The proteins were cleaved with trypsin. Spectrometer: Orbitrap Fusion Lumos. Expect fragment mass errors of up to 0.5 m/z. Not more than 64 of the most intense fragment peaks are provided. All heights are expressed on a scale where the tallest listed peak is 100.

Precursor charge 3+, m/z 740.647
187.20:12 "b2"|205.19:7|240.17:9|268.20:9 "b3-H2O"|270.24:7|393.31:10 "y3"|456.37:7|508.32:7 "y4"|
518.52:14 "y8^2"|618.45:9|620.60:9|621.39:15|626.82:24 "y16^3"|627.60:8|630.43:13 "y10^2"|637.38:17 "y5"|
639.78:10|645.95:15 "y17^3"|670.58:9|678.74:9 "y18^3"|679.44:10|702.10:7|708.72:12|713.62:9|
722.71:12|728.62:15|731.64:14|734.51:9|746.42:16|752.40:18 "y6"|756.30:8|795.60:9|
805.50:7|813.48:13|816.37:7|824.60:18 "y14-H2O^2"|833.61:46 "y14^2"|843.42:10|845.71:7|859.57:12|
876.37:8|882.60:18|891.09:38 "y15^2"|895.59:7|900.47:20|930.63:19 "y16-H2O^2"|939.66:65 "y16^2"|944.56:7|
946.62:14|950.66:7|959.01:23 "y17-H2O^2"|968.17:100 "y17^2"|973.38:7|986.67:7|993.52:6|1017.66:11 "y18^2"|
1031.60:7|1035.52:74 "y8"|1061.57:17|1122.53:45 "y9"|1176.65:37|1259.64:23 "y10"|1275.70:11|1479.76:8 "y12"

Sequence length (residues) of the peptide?
It has 20 residues.

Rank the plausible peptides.
EGVGPDGEGYHSPWDEDFAR (prob. 0.99)

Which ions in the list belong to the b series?
b2.

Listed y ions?
y3, y4, y5, y6, y8, y9, y10, y12, y14, y15, y16, y17 and y18.